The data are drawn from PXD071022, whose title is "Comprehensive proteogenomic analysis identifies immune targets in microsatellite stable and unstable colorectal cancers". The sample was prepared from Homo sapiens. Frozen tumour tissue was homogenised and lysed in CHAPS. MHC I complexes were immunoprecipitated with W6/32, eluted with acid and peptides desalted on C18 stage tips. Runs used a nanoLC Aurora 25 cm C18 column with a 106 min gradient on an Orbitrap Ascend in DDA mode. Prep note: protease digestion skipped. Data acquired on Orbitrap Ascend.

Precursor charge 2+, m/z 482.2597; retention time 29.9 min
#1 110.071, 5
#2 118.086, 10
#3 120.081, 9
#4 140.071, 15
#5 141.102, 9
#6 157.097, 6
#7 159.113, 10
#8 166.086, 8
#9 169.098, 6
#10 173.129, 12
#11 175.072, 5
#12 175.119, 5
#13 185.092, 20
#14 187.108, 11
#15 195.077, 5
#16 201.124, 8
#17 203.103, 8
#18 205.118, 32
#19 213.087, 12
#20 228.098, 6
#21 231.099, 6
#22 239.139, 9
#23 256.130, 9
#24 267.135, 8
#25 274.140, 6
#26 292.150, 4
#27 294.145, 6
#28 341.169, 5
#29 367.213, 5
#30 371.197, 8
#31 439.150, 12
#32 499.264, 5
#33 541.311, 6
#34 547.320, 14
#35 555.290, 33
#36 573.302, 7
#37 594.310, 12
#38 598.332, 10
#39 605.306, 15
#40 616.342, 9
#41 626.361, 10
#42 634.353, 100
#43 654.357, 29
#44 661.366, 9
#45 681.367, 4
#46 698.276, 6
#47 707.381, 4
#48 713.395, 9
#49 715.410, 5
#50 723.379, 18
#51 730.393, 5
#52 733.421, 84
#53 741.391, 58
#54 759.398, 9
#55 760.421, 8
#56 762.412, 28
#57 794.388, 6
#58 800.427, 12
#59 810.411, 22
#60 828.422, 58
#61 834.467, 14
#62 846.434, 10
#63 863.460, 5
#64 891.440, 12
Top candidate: ETVSRVSSV (prob. 99%)
PTMs: none
Formula: C39H70N12O16
Precursor mass error: +1.6 ppm
Share of listed intensity explained: 61%
Bonds covered: 8 of 8
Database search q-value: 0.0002
Species: Homo sapiens
Order not fixed by the main ion series: none
Peak annotations: 118.086 [y1], 173.129 [int TV-CO], 175.072 [int SS], 187.108 [y2-H2O], 201.124 [int TV], 203.103 [a2], 205.118 [y2], 213.087 [b2-H2O], 231.099 [b2], 274.140 [y3-H2O], 292.150 [y3], 367.213 [y7++], 371.197 [b7-H2O++], 547.320 [y5], 555.290 [b5-H2O], 573.302 [b5], 616.342 [y6-H2O], 634.353 [y6], 654.357 [b6-H2O], 715.410 [y7-H2O], 733.421 [y7], 741.391 [b7-H2O], 759.398 [b7], 828.422 [b8-H2O], 834.467 [y8], 846.434 [b8]